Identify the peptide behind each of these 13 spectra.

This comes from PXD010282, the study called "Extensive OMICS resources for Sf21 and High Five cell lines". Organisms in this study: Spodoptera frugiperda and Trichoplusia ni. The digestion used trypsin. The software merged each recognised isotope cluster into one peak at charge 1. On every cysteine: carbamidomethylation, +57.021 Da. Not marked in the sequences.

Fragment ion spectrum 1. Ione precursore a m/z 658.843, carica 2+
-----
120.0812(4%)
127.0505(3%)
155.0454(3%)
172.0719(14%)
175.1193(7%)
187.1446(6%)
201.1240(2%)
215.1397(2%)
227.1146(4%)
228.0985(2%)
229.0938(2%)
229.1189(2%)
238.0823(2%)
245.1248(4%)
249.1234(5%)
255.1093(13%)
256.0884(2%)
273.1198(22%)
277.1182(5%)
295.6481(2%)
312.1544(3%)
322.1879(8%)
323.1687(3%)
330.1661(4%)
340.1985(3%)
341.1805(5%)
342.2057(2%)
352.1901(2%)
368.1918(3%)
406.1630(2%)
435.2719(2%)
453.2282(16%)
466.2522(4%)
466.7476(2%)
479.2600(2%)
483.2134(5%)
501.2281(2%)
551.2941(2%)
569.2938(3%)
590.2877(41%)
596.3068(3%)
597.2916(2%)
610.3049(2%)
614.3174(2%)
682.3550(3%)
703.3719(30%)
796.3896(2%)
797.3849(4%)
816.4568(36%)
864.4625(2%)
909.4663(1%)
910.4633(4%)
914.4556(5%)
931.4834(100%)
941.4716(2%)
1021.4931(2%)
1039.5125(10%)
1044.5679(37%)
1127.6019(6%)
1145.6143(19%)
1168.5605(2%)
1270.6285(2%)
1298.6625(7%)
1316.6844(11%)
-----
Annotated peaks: {"y7": 931.4834, "y4": 590.2877, "y8": 1044.5679, "y6": 816.4568, "y5": 703.3719, "b3": 273.1198, "y9": 1145.6143, "y3": 453.2282, "b2": 172.0719, "b3-H2O": 255.1093, "prec": 1316.6844, "y2": 322.1879, "y1": 175.1193, "y9-H2O": 1127.6019, "int(TI-CO)": 187.1446, "y7-NH3": 914.4556, "int(TID)": 330.1661, "Imm-F": 120.0812, "a3": 245.1248, "b2-NH3": 155.0454, "b4-H2O": 368.1918, "int(TID-H2O)": 312.1544, "b6-H2O": 596.3068, "int(ID)": 229.1189, "b5": 501.2281, "b6-NH3": 597.2916, "b8": 864.4625, "int(DLLH)": 479.2600, "b6": 614.3174, "int(TI)": 215.1397, "int(IDL)": 342.2057, "int(ID-CO)": 201.1240, "y5 2+": 352.1901}
Candidate peptides:
* GNTIDLLHMFR, 99%
Modified residues: none
Theoretical neutral mass: 1315.6707 Da
Measured neutral mass: 1315.671 Da

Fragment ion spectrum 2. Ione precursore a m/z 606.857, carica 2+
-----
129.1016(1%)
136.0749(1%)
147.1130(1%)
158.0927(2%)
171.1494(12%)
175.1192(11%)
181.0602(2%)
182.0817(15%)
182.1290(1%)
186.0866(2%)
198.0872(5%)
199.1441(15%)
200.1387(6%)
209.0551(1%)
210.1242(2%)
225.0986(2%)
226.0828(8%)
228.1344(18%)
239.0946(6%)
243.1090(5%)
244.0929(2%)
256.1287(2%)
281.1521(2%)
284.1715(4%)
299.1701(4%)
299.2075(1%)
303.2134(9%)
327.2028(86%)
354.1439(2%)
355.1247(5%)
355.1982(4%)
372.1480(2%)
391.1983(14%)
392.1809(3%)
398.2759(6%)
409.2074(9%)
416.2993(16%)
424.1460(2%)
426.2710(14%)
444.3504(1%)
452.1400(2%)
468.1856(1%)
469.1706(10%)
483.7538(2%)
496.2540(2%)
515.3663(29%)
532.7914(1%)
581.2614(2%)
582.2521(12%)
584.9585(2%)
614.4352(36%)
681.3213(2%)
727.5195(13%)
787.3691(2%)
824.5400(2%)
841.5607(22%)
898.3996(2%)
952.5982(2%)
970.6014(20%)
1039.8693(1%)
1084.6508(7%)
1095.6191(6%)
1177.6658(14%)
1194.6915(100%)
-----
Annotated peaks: {"int(NLV)": 327.2028, "y5": 614.4352, "y4": 515.3663, "y7": 841.5607, "y8": 970.6014, "y3": 416.2993, "int(NLVV)": 426.2710, "y6": 727.5195, "b5-NH3": 582.2521, "y1": 175.1192, "b4-NH3": 469.1706, "y2": 303.2134, "b2-NH3": 226.0828, "y9": 1084.6508, "b3-NH3": 355.1247, "b2": 243.1090, "b6-NH3": 681.3213, "y1-NH3": 158.0927, "y7-NH3": 824.5400, "b2-H2O": 225.0986, "b5-H2O": 581.2614, "y8-H2O": 952.5982, "b3-H2O": 354.1439, "b3": 372.1480, "b4-H2O": 468.1856, "y5-NH3 2+": 299.2075}
Candidate peptides:
* QNENLVVIKR, 99%
Modified residues: none
Theoretical neutral mass: 1211.6986 Da
Measured neutral mass: 1211.699 Da

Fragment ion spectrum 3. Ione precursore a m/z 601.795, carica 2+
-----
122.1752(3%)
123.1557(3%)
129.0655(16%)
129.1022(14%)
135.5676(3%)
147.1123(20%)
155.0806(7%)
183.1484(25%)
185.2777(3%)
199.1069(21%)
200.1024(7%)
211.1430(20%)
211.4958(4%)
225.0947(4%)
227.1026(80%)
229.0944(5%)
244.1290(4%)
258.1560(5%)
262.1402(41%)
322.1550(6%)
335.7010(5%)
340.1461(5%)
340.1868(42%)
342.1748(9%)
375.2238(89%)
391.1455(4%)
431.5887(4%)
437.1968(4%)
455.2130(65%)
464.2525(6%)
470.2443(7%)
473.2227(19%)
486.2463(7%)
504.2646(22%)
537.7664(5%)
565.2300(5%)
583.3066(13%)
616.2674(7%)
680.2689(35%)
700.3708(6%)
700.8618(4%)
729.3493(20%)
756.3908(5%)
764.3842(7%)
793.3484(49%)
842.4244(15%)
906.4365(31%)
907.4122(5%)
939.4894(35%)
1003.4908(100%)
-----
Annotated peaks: {"y8": 1003.4908, "y6": 793.3484, "y5": 680.2689, "y8-CH4SO": 939.4894, "y7": 906.4365, "y6-CH4SO": 729.3493, "b2": 129.0655, "y5-CH4SO": 616.2674, "b3": 200.1024, "y2": 322.1550, "y9 2+": 537.7664, "y2-CH4SO": 258.1560}
Candidate peptides:
* GAAPLLDQDM[+15.9949]R, 99%
Modified residues: oxidation on M10
Theoretical neutral mass: 1201.5761 Da
Measured neutral mass: 1201.575 Da

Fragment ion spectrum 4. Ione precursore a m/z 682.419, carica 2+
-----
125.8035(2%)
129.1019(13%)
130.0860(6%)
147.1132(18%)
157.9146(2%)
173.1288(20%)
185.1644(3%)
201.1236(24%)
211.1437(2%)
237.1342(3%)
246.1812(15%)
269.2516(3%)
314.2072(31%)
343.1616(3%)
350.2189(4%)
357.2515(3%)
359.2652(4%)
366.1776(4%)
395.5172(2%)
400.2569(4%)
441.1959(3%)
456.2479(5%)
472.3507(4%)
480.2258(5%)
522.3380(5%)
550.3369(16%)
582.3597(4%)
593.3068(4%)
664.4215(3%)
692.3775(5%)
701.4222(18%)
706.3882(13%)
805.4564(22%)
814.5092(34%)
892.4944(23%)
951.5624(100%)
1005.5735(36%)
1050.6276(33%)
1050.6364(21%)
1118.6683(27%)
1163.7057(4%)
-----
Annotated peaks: {"y8": 951.5624, "b9": 1005.5735, "y7": 814.5092, "y9": 1050.6276, "b3": 314.2072, "b10": 1118.6683, "b2": 201.1236, "b8": 892.4944, "a2": 173.1288, "y6": 701.4222, "y1": 147.1132, "b5": 550.3369, "y2": 246.1812, "y1-H2O": 129.1019, "y1-NH3": 130.0860, "int(INDL)": 456.2479, "a5": 522.3380, "y10 2+": 582.3597, "y4": 472.3507, "int(IVH)": 350.2189, "y10": 1163.7057, "y3": 359.2652, "int(VH)": 237.1342, "int(IND)": 343.1616}
Candidate peptides:
* SLIVHINDLLVK, 99%
Modified residues: none
Theoretical neutral mass: 1362.8235 Da
Measured neutral mass: 1362.823 Da

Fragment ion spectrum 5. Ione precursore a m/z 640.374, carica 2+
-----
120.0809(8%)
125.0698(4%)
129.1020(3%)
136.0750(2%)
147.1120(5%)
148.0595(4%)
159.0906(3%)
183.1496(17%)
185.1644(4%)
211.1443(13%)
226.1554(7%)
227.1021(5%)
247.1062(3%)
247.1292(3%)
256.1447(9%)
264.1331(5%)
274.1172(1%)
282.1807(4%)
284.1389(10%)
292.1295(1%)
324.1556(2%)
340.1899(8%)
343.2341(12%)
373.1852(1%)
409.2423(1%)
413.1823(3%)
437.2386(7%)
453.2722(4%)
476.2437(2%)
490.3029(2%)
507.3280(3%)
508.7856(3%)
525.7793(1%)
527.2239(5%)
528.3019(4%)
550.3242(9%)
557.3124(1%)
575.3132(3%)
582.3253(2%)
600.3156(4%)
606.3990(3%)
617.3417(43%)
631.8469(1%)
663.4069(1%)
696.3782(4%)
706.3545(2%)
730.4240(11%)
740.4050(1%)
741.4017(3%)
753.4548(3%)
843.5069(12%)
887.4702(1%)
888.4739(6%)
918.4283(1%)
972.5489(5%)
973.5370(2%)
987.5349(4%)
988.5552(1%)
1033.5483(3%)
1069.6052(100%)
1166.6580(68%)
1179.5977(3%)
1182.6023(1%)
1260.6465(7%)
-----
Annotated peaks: {"y9": 1069.6052, "y10": 1166.6580, "y5": 617.3417, "a2": 183.1496, "b2": 211.1443, "y7": 843.5069, "y6": 730.4240, "b5": 550.3242, "Imm-F": 120.0809, "b4": 437.2386, "y8": 972.5489, "int(PE)": 227.1021, "y5-NH3": 600.3156, "int(PELI)": 453.2722, "y10-NH3 2+": 575.3132, "int(PPE)": 324.1556, "b6": 663.4069, "a4": 409.2423}
Candidate peptides:
* LPPELIPPTFR, 99%
Modified residues: none
Theoretical neutral mass: 1278.7336 Da
Measured neutral mass: 1278.733 Da

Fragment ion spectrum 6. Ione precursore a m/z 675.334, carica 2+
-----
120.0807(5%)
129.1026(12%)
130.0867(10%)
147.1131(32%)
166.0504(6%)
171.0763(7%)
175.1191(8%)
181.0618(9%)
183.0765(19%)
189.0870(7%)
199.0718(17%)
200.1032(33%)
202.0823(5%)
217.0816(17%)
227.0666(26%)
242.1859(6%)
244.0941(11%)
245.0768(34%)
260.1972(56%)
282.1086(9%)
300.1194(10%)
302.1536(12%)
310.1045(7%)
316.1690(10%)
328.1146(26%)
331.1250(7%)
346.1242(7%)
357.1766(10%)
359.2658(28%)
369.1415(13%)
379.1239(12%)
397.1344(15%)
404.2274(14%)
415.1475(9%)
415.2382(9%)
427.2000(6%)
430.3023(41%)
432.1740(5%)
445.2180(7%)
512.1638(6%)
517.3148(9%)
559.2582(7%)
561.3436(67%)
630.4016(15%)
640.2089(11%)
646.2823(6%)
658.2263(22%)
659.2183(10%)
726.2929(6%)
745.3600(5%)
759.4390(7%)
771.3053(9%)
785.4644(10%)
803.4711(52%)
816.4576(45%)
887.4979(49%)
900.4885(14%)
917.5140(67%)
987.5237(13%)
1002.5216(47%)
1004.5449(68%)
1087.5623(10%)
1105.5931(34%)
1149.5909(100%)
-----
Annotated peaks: {"y9": 1004.5449, "y8": 917.5140, "y5": 561.3436, "y2": 260.1972, "y7": 803.4711, "y4": 430.3023, "b2": 245.0768, "y10": 1105.5931, "y1": 147.1131, "y3": 359.2658, "b2-H2O": 227.0666, "b3-H2O": 328.1146, "b6-H2O": 658.2263, "a2": 217.0816, "y8-NH3": 900.4885, "y9-NH3": 987.5237, "int(MAV)": 302.1536, "y1-H2O": 129.1026, "int(NE)": 244.0941, "b6-NH3": 659.2183, "y7-H2O": 785.4644, "y1-NH3": 130.0867, "int(NEI)": 357.1766, "int(IMA)": 316.1690, "int(IMAV)": 415.2382, "b4-H2O": 415.1475, "int(TS)": 189.0870, "int(SNE)": 331.1250, "int(TS-H2O)": 171.0763, "b3": 346.1242, "y2-H2O": 242.1859, "int(TSNE)": 432.1740, "int(SN)": 202.0823}
Candidate peptides:
* EDTSNEIMAVLK, 99%
Modified residues: none
Theoretical neutral mass: 1348.6544 Da
Measured neutral mass: 1348.653 Da

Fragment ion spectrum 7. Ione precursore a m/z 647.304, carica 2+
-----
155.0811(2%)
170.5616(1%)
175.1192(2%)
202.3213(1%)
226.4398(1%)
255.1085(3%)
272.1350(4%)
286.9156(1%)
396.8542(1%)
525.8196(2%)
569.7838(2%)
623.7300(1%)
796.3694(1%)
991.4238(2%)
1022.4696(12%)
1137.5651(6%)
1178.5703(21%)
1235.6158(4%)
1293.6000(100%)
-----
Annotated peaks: {"prec": 1293.6000, "y9": 1178.5703, "y8": 1022.4696, "b2": 272.1350, "b2-NH3": 255.1085, "b8": 991.4238, "y1": 175.1192, "y6": 796.3694}
Candidate peptides:
* DRPEMAYQQR, 99%
Modified residues: none
Theoretical neutral mass: 1292.5932 Da
Measured neutral mass: 1292.593 Da

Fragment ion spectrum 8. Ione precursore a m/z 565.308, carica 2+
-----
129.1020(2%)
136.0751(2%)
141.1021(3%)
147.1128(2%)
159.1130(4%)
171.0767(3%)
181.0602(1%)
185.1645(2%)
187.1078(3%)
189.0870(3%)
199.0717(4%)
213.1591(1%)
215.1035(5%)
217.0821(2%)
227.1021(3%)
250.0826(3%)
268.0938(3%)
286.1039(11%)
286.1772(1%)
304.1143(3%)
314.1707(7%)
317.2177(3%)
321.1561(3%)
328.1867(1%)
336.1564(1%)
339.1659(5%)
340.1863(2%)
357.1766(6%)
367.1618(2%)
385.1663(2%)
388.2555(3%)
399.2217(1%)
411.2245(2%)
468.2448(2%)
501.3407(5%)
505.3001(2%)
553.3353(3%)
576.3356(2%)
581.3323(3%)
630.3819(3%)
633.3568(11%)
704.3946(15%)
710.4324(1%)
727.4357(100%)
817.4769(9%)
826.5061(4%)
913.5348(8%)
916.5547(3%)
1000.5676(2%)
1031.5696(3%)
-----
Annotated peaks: {"y7": 727.4357, "b3-H2O": 286.1039, "y9": 913.5348, "int(ELA)": 314.1707, "y5": 501.3407, "y8": 826.5061, "b2-H2O": 199.0717, "int(SV-CO)": 159.1130, "y6": 630.3819, "y4": 388.2555, "y3": 317.2177, "int(PELAGL)": 581.3323, "b3": 304.1143, "a2": 189.0870, "int(SV)": 187.1078, "int(PE)": 227.1021, "b2": 217.0821, "int(PELAG)": 468.2448, "y1": 147.1128, "int(PEL)": 340.1863, "int(PELA)": 411.2245, "y1-H2O": 129.1020, "y10": 1000.5676}
Candidate peptides:
* ESSVPELAGLK, 99%
Modified residues: none
Theoretical neutral mass: 1128.6027 Da
Measured neutral mass: 1128.601 Da

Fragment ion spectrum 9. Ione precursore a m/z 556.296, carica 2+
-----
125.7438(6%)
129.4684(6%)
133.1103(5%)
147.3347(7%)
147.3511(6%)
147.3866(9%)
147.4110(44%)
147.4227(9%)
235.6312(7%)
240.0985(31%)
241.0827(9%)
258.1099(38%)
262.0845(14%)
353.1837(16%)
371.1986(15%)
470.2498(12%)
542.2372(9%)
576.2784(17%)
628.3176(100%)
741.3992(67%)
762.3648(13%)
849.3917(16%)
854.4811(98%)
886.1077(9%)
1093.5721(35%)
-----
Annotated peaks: {"y6": 628.3176, "y8": 854.4811, "y7": 741.3992, "b2": 258.1099, "b2-H2O": 240.0985, "b3-H2O": 353.1837, "b3": 371.1986, "b7-NH3": 762.3648, "y4": 470.2498, "b2-NH3": 241.0827}
Candidate peptides:
* EQLLASHSAR, 90%
Modified residues: none
Theoretical neutral mass: 1110.5782 Da
Measured neutral mass: 1110.577 Da

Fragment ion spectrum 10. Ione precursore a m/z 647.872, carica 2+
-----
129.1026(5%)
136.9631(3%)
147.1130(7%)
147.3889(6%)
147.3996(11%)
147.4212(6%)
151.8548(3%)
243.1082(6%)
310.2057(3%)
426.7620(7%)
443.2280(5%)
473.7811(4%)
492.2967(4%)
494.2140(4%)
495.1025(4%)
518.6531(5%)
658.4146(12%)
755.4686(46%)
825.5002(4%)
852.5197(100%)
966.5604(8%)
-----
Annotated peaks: {"y8": 852.5197, "y7": 755.4686, "y6": 658.4146, "y9": 966.5604, "y8 2+": 426.7620, "y1": 147.1130, "int(QN)": 243.1082, "b4": 443.2280, "y1-H2O": 129.1026}
Candidate peptides:
* LSQNPPPTSIIK, 90%
Modified residues: none
Theoretical neutral mass: 1293.7293 Da
Measured neutral mass: 1293.729 Da

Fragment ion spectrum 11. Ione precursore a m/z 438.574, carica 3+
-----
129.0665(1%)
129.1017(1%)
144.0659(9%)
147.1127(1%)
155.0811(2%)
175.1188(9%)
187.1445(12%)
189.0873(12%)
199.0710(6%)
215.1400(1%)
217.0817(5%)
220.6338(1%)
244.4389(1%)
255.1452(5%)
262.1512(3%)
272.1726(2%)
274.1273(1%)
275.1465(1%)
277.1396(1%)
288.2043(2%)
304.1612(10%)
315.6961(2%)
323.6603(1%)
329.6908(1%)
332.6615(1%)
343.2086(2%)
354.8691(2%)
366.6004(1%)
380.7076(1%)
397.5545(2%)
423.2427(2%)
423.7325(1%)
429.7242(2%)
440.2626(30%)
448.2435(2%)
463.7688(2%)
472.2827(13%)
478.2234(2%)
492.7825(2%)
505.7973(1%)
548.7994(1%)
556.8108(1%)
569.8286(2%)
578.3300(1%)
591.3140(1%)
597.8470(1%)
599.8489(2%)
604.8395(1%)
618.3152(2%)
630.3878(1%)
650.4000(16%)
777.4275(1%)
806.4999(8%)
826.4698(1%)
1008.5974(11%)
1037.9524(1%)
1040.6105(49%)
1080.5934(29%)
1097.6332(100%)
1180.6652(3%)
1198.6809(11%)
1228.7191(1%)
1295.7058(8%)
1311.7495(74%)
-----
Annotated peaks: {"y10": 1097.6332, "y9": 1040.6105, "y4": 440.2626, "y6": 650.4000, "y8 2+": 472.2827, "a2": 189.0873, "y11": 1198.6809, "y1": 175.1188, "y7": 806.4999, "b2-H2O": 199.0710, "y2-NH3": 255.1452, "b2": 217.0817, "y11-H2O": 1180.6652, "y8-NH3 2+": 463.7688, "y2": 272.1726, "int(GPHR)": 448.2435, "int(GP)": 155.0811, "y3": 343.2086, "y11 2+": 599.8489, "b6-H2O 2+": 323.6603, "y4 2+": 220.6338, "b6 2+": 332.6615}
Candidate peptides:
* DTGPHRPLPAPR, 99%
Modified residues: none
Theoretical neutral mass: 1312.7000 Da
Measured neutral mass: 1312.700 Da

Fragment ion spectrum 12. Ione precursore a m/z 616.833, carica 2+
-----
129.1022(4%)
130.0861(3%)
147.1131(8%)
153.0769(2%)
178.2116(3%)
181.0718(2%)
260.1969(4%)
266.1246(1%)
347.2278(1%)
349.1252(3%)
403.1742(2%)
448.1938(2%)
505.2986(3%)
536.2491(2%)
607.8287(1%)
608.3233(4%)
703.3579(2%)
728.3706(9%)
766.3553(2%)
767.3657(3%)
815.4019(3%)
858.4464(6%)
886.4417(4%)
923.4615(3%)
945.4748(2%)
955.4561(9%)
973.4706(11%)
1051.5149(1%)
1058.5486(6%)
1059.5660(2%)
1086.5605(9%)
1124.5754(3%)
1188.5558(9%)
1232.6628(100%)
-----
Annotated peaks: {"prec": 1232.6628, "b9": 973.4706, "b6": 728.3706, "b9-H2O": 955.4561, "b10": 1086.5605, "y1": 147.1131, "a8": 858.4464, "y10-H2O": 1058.5486, "prec-NH3 2+": 608.3233, "y1-H2O": 129.1022, "b8": 886.4417, "y2": 260.1969, "y1-NH3": 130.0861, "y5": 505.2986, "b7": 815.4019, "a9": 945.4748, "prec-H2O 2+": 607.8287, "y3": 347.2278}
Candidate peptides:
* RQNTIDSASIK, 99%
Modified residues: none
Theoretical neutral mass: 1231.6521 Da
Measured neutral mass: 1231.651 Da

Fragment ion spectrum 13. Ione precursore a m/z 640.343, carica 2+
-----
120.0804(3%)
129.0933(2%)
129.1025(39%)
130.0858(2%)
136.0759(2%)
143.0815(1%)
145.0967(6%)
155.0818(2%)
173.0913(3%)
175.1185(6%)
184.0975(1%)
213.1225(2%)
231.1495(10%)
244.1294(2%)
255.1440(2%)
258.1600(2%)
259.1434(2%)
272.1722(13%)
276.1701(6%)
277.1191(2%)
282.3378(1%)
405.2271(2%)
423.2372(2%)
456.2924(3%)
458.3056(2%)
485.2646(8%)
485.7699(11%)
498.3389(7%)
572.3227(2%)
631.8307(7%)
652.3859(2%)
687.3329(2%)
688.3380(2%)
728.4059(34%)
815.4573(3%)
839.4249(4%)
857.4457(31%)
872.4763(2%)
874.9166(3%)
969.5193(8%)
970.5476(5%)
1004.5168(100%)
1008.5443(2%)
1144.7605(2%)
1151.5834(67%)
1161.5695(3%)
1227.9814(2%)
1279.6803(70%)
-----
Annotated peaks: {"y9": 1004.5168, "prec": 1279.6803, "y10": 1151.5834, "y7": 728.4059, "y8": 857.4457, "y2": 272.1722, "prec-NH3 2+": 631.8307, "b2": 276.1701, "y1": 175.1185, "y4": 456.2924, "Imm-F": 120.0804, "y2-NH3": 255.1440, "b3-H2O": 405.2271, "b2-NH3": 259.1434, "b2-H2O": 258.1600, "int(FE)": 277.1191, "b3": 423.2372}
Candidate peptides:
* KFFESGQAIPR, 99%
Modified residues: none
Theoretical neutral mass: 1278.6721 Da
Measured neutral mass: 1278.671 Da